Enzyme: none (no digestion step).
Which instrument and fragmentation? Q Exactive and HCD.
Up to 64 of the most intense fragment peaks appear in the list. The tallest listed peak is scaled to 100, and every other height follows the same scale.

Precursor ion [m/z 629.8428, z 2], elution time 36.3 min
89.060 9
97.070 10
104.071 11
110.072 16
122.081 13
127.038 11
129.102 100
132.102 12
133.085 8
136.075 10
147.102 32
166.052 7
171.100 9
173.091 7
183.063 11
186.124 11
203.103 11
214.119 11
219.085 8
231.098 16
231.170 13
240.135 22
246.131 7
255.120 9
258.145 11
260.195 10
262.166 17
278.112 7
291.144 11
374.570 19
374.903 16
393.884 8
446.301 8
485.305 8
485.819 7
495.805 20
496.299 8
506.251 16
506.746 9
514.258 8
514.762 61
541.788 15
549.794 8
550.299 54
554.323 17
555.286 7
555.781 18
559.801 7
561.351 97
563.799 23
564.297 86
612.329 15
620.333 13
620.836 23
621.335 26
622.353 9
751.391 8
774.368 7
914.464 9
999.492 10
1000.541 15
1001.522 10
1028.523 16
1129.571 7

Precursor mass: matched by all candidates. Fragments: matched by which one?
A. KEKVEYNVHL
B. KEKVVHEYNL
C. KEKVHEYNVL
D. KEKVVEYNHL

C, namely KEKVHEYNVL.

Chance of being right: 0.99
Assignments:
132.102: y(1) +L
231.170: y(2) +V
774.368: y(6)
1001.522: y(8) +KV
258.145: b(2) +KE
485.305: b(4) +KV
914.464: b(7) +HEY
1028.523: b(8) +N
514.762: b(8)(2+)
564.297: b(9)(2+) +V
240.135: b(2)-H2O
506.251: b(8)-NH3(2+)
555.286: b(9)-H2O(2+)
555.781: b(9)-NH3(2+)
620.836: prec-H2O(2+)
621.335: prec-NH3(2+)
110.072: immonium H
136.075: immonium Y